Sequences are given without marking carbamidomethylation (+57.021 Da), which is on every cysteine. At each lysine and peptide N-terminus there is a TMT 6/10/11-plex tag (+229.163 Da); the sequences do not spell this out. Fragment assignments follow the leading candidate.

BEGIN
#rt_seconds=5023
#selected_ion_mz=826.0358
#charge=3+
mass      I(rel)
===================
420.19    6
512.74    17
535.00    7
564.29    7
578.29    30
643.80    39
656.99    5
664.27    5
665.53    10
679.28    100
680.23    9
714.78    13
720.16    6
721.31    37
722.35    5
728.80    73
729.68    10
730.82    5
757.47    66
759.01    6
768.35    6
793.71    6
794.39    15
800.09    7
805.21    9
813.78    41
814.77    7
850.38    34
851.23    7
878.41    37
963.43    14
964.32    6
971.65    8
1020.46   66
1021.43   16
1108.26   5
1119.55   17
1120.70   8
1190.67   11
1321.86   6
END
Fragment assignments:
ion	m/z
y4+	420.19
y6+	664.27
y7+	721.31
y8+	850.38
y9+	963.43
y10+	1020.46
y11+	1119.55
y12+	1190.67
b7++	512.74
b8++	578.29
b9++	643.80
b10++	679.28
b11++	728.80
b12++	757.47
b13++	813.78
b14++	878.41
b16++	971.65
b19++	1108.26
b13-H2O++ or b13-NH3++	805.21
y7+ iso1	722.35
y8+ iso1	851.23
y9+ iso1	964.32
y10+ iso1	1021.43
y11+ iso1	1120.70
Potential peptides:
#1 TDHDDPNMMAVGIEGEDGTSR (99%)
Elemental formula: C96[13C]4H159N28[15N]O40S2 | Mass error: +0.4 ppm | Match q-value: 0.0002 | Source protein: Elongator complex protein 1 (PAPYR_4137, A0ABQ8UKK3) | Taxon: Paratrimastix pyriformis | Precursor neutral mass: 2475.086 Da | Order taken from the database: T1-N7, G18-T19, S20-R21

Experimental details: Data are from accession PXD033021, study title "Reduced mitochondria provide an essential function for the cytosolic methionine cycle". The sample was sourced from Paratrimastix pyriformis. Sample conditions: material: cells; tmt channels: differential centrifugation subcellular fractions (LOPIT). Digested with trypsin. Fragmentation by CID; spectra measured on Orbitrap Fusion. Fragments were measured at unit resolution, so match them within 0.5 m/z.